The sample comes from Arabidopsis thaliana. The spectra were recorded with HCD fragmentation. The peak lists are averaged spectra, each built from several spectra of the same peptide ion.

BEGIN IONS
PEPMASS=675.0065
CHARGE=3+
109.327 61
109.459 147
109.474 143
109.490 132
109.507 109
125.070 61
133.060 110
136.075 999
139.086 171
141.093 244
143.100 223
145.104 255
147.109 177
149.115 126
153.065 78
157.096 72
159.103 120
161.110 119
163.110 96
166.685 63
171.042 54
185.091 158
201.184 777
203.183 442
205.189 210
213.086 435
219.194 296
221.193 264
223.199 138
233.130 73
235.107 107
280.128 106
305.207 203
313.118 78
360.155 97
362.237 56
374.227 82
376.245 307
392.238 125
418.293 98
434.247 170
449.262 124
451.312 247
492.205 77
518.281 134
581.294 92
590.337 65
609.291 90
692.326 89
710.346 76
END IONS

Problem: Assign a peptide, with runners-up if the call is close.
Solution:
1) (+304.21)-SGC(+57.02)TYPEK(+304.21)PDFN: near certain

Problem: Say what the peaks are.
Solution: 136.075 [immonium Y]; 305.207 [cleaved tag]; 392.238 [b1]; 449.262 [b2]; 133.060 [y1]; 280.128 [y2]; 360.155 [internal-PDF]; 581.294 [a3]; 609.291 [b3]; 692.326 [b4-H2O]; 492.205 [y4]; 710.346 [b4]

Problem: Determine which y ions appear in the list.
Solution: y1, y2 and y4.